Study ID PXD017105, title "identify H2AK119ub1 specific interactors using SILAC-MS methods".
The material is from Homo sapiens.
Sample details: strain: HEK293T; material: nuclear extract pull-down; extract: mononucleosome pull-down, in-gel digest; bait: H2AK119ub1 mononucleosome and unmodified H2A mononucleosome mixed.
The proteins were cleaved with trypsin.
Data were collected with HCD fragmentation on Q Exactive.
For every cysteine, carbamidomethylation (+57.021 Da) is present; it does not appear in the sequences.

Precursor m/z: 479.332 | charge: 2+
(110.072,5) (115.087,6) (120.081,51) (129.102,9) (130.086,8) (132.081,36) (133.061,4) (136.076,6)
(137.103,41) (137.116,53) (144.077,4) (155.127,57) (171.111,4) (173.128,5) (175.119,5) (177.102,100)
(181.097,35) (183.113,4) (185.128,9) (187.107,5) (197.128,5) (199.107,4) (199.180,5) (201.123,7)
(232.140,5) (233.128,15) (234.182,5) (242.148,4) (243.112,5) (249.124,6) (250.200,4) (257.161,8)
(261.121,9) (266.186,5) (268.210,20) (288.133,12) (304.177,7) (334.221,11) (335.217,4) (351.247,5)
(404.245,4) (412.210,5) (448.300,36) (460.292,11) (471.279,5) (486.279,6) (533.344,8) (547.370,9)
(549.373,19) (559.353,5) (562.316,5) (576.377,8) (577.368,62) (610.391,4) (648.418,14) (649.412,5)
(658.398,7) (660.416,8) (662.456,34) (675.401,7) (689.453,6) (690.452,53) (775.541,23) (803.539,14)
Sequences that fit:
1. R[Label:13C(6)15N(4)]LPTVLLK[Label:13C(6)15N(2)] - 40%
2. none of these - 60%
Neutral mass: 956.649 Da
Explained peaks:
155.127 → y1
268.210 → y2
577.368 → b5
690.452 → b6
803.539 → b7
137.116 → y1-18
250.200 → y2-18
460.292 → b4-18
559.353 → b5-18
549.373 → a5
662.456 → a6
775.541 → a7